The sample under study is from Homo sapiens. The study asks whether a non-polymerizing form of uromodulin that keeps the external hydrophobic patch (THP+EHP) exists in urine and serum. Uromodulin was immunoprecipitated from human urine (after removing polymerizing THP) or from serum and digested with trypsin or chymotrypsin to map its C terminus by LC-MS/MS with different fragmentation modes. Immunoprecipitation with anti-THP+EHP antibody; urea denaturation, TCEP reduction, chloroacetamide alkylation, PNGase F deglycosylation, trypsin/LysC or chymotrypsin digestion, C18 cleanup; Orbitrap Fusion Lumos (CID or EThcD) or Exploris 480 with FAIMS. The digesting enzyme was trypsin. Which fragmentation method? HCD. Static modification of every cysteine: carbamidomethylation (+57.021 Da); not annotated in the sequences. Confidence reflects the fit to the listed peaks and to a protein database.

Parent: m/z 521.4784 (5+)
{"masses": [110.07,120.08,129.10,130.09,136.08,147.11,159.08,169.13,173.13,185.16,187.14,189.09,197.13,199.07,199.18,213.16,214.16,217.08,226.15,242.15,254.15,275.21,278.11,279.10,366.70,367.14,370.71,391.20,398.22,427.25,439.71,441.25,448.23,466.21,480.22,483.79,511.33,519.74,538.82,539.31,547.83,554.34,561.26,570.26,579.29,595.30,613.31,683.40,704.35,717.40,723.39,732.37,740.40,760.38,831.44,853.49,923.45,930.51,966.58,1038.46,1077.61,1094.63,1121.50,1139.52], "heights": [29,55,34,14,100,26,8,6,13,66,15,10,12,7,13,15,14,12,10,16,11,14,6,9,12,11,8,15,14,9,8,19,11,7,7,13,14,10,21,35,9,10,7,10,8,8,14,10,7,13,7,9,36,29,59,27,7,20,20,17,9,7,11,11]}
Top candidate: LFHTNFYDTVGTIQLINDHVKK
Reliability: firm
Formula: C120H183N31O34
Share of listed intensity explained: 67%
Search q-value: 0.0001
Neutral mass: 2602.356 Da
Stretches of unproven order: L1-H3, T4-N5, G11-I13, N17-D18, H19-V20
Peak labels: 110.07 (imm H), 120.08 (imm F), 129.10 (y1-18), 130.09 (y1-17), 136.08 (imm Y), 147.11 (y1), 159.08 (internal-GT), 189.09 (internal-DT-28), 199.07 (internal-DT-18), 214.16 (internal-IQ-28), 217.08 (internal-DT), 242.15 (internal-IQ), 275.21 (y2), 279.10 (internal-YD), 367.14 (internal-NDH), 370.71 (y6^2), 398.22 (b3), 427.25 (y7^2), 466.21 (internal-NDHV), 480.22 (internal-INDH), 483.79 (y8^2), 511.33 (y4), 519.74 (b8^2), 538.82 (y9-18^2), 539.31 (y9-17^2), 547.83 (y9^2), 561.26 (b9-18^2), 570.26 (b9^2), 595.30 (b5-18), 613.31 (b5), 683.40 (y12^2), 723.39 (y6-17), 740.40 (y6), 760.38 (b6), 853.49 (y7), 923.45 (b7), 966.58 (y8), 1038.46 (b8), 1077.61 (y9-17), 1094.63 (y9), 1121.50 (b9-18), 1139.52 (b9)